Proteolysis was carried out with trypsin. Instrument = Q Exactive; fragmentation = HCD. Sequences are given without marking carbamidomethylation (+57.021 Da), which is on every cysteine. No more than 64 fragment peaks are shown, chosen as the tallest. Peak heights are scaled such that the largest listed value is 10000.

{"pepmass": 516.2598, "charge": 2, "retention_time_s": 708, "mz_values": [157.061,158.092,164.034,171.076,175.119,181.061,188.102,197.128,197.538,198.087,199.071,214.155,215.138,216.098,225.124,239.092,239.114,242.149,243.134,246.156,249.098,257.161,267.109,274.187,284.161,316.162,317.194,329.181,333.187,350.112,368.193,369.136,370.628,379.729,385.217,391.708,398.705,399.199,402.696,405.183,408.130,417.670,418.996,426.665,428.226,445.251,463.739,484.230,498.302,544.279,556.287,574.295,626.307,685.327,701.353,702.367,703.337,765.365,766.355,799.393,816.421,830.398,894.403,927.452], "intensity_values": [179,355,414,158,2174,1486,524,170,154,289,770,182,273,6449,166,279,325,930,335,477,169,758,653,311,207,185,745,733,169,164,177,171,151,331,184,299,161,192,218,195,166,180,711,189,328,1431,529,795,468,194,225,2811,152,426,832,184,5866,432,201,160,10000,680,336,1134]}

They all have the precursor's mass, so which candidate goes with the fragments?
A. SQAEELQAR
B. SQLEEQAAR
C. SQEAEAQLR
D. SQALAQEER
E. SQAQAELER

Answer: B

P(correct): 99%
Ions assigned:
158.092,y1-17
175.119,y1
188.102,a2
198.087,b2-18
199.071,b2-17
214.155,int QL-28
215.138,int LE-28
216.098,b2
225.124,int LE-18
242.149,int QL
243.134,int LE
246.156,y2
317.194,y3
329.181,b3
428.226,y4-17
445.251,y4
463.739,y8-18^2
556.287,y5-18
574.295,y5
685.327,y6-18
703.337,y6
799.393,y7-17
816.421,y7
927.452,y8-17